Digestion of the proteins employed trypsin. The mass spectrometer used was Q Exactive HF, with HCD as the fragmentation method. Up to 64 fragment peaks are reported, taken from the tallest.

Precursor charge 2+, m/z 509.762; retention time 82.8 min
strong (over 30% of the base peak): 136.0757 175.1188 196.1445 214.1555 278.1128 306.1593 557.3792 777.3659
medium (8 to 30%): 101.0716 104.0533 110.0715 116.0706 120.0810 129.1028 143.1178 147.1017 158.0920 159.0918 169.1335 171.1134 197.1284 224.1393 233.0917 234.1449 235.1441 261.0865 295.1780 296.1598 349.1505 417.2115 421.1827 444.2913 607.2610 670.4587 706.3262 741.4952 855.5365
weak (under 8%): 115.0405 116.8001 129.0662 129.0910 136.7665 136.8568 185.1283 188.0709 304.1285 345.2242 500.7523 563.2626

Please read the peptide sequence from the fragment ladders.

For the precursor at m/z 509.762 in charge state 2+, the neutral mass is 1017.509 Da.

Reading the y ions from the C-terminus, with water plus a proton (19.018) as the start:
y1 175.1188: +156.1010 = R
y2 306.1593: +131.0405 = M
y3 421.1827: +115.0234 = D
y4 607.2610: +186.0783 = W
y5 706.3262: +99.0652 = V
y6 777.3659: +71.0397 = A
What is left from the last y ion to MH+: 241.15 = possibly L/I + Q (order not shown)

Sequence with mass gaps: [gap 241.15]AVWDMR.

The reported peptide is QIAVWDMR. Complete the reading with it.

- QI: calculated 241.143, observed 241.15
Whole peptide: calculated 1017.507 Da, measured 1017.509.

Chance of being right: 0.99
Ion assignments: 101.0716 a1, 104.0533 immonium M, 158.0920 y1-NH3, 159.0918 immonium W, 175.1188 y1, 214.1555 a2, 224.1393 b2-H2O, 295.1780 b3-H2O, 296.1598 b3-NH3, 304.1285 y4++, 306.1593 y2, 421.1827 y3, 500.7523 precursor-H2O++, 607.2610 y4, 706.3262 y5, 777.3659 y6
Probable co-eluting peptide: YNALLVAVR [z=2] - 278.1128 b2, 345.2242 y3, 349.1505 b3, 444.2913 y4, 670.4587 y6, 741.4952 y7, 855.5365 y8